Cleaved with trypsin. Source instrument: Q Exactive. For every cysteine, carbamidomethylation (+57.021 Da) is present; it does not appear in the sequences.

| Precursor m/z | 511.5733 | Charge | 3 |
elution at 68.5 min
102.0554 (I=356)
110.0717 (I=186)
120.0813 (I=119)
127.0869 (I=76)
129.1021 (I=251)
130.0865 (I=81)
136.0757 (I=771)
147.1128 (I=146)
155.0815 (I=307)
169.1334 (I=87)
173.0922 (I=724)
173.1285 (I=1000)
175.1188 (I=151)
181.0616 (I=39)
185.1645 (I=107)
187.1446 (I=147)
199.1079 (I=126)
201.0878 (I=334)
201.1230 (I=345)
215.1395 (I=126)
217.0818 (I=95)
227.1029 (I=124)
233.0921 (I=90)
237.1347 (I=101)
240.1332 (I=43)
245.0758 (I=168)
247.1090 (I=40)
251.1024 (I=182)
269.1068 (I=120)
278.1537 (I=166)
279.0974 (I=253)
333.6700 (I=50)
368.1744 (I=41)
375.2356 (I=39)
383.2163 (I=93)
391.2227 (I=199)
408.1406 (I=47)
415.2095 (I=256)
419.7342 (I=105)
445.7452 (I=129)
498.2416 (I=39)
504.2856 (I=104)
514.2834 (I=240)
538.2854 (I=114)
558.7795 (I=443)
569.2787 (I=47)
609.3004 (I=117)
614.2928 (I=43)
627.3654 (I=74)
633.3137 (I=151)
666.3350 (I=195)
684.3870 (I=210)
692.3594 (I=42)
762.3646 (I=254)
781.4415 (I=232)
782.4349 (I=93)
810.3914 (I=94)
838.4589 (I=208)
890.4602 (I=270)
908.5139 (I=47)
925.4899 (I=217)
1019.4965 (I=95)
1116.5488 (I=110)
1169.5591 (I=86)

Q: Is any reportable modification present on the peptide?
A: No modifications to list.

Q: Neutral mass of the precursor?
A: It comes to 1531.698 Da, via (m/z − 1.00728) × 3.

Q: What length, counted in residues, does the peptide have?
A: The peptide has 14 residues.

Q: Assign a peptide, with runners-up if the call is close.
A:
#1 AEYDESGPGIVHMK, high

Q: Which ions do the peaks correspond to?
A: y1 = 147.1128; y2 = 278.1537; y3 = 415.2095; y4 = 514.2834; y5 = 627.3654; y6 = 684.3870; y7 = 781.4415; y7 2+ = 391.2227; y8 = 838.4589; y8 2+ = 419.7342; y9 = 925.4899; y11 = 1169.5591; b2 = 201.0878; y1-H2O = 129.1021; y1-NH3 = 130.0865; a2 = 173.0922; internal-VHM = 368.1744; internal-EYD = 408.1406; imm E = 102.0554; imm H = 110.0717; imm Y = 136.0757

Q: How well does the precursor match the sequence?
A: The error is +0.2 ppm relative to the theoretical m/z of 511.5732.